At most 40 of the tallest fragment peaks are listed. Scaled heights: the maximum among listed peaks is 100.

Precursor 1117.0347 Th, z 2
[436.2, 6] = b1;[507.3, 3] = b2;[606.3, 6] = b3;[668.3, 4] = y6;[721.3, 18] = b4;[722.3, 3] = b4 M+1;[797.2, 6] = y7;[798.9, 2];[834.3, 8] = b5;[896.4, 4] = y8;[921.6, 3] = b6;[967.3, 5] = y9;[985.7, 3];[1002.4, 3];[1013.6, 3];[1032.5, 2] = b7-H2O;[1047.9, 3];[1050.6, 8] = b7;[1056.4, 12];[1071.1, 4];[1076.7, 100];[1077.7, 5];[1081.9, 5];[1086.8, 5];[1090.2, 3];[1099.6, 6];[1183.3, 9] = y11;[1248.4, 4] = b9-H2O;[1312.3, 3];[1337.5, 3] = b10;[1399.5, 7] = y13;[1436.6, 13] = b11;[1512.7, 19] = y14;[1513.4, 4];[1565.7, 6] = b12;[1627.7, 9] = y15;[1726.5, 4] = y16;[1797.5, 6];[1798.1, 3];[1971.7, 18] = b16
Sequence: (+304.21)-MAVDISESEAVESGFDSR
Confidence: 99%
Other candidates: none found
PTMs: a TMTpro tag on the N-terminus
Molecular formula: C87[13C]7H150N22[15N]2O36S
Precursor error: +0.3 ppm
Intensity explained: 50%
Cleavages seen: 12 of 17
Protein: Titin (TTN, Q8WZ42)
Position in protein: 1279-1296
Taxon: Homo sapiens
Neutral mass: 2232.055 Da
Residues whose order the peaks leave open: S8-E9, S13-D16, S17-R18

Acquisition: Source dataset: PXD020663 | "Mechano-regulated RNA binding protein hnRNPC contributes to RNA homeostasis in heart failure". The sample was obtained from Homo sapiens. Cleaved with trypsin. Spectra from Orbitrap Fusion Lumos, fragmentation method CID. Low-resolution MS/MS; allow 0.5 m/z on fragment masses.